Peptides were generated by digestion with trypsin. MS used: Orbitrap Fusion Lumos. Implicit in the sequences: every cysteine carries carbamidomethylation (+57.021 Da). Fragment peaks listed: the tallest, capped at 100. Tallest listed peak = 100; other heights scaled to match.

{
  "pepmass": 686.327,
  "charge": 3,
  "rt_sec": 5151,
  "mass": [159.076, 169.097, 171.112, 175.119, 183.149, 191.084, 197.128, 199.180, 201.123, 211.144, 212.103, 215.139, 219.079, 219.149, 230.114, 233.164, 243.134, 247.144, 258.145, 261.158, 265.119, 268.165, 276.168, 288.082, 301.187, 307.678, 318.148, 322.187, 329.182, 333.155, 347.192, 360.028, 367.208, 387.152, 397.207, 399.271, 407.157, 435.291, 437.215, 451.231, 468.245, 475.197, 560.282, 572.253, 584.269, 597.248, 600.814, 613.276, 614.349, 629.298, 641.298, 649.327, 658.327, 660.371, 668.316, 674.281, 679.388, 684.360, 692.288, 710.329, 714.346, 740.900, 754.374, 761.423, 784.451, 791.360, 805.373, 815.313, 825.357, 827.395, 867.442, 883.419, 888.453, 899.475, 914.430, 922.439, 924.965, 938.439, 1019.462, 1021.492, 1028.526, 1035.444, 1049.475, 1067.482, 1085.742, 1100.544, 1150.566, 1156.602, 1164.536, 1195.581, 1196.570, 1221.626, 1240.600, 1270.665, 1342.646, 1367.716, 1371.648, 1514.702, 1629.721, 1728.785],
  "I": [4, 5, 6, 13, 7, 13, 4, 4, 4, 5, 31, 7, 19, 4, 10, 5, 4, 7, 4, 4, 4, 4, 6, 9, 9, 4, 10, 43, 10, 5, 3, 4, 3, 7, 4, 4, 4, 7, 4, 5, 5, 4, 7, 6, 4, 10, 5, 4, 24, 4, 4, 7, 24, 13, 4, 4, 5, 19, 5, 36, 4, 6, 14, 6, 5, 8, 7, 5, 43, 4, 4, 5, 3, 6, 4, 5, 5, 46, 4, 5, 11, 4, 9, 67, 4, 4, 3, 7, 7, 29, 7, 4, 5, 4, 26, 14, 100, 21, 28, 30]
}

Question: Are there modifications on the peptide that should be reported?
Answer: No, there is none to report.

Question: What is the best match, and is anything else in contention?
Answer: {"GTAVVDGDFKEIDICDFR": "confident"}

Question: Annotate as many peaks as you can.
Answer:
159.076	b2
171.112	int(AV)
175.119	y1
212.103	b3-H2O
215.139	int(EI-CO)
230.114	b3
243.134	int(EI)
258.145	int(KE)
276.168	int(FK)
288.082	int(DGD)
301.187	a4
322.187	y2
329.182	b4
387.152	int(VDGD)
437.215	y3
597.248	y4
710.329	y5
825.357	y6
914.430	y15 2+
938.439	y7
1049.475	y8-H2O
1067.482	y8
1195.581	y9
1342.646	y10
1514.702	y12
1629.721	y13
1728.785	y14

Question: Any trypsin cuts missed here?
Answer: 1 found, after K10.